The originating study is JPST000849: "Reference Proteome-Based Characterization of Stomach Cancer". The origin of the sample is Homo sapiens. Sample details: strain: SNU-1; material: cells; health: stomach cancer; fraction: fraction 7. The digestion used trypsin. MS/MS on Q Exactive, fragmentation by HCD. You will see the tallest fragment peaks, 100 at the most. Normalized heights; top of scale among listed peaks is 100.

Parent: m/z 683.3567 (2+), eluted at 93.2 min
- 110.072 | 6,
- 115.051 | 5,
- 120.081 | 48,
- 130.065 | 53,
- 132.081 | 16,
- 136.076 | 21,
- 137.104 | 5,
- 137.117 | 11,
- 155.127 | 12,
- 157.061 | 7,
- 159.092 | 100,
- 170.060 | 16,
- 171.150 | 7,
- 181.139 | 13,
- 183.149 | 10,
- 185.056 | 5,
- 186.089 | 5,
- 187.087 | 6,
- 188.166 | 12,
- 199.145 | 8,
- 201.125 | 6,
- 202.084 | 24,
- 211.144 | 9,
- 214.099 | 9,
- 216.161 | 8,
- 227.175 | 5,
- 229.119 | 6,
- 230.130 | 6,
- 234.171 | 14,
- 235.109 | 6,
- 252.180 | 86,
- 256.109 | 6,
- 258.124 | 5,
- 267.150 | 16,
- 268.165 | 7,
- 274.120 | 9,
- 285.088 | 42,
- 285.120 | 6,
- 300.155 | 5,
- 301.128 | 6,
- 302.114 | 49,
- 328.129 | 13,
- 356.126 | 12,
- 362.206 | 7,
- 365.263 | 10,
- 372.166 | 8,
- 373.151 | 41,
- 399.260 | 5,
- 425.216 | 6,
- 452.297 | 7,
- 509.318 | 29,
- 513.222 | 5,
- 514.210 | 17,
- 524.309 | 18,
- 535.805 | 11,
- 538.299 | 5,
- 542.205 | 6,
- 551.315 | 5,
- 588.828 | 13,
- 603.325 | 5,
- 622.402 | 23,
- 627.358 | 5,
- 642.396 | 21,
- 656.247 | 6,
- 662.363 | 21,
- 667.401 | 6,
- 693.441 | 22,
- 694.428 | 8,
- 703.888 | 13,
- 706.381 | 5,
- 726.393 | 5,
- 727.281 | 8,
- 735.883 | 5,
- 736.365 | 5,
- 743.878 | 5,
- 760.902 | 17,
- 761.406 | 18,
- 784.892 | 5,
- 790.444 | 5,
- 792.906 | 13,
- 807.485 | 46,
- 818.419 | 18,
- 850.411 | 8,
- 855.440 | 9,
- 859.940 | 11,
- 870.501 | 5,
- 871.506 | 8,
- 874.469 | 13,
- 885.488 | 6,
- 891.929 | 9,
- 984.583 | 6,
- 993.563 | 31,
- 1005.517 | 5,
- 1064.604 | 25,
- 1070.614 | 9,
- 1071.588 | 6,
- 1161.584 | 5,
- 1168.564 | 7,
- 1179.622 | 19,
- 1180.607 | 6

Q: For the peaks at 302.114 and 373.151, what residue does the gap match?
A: gap=71.037; residue=alanine (A); residue mass=71.037

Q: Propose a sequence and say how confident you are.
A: WDAWNALGSLPK(+8)
Match confidence: 99%

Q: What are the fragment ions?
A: y1 155.127; y2 252.180; y3 365.263; y4 452.297; y5 509.318; y6 622.402; y7 693.441; y8 807.485; y9 993.563; y10 1064.604; y11 1179.622; b2 302.114; b3 373.151; y1-H2O 137.117; y2-H2O 234.171; b5-NH3 656.247; b6-NH3 727.281; a2 274.120; AWN internal 372.166; immonium W 159.092

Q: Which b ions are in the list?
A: b2 and b3.

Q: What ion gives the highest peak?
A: You are looking at immonium W at m/z 159.092, which corresponds to the immonium ion of tryptophan.

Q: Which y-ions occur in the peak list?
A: y1, y2, y3, y4, y5, y6, y7, y8, y9, y10 and y11.

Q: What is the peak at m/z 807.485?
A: m/z 807.485 is identified as y8, representing the last 8 residues (NALGSLPK), charge 1+.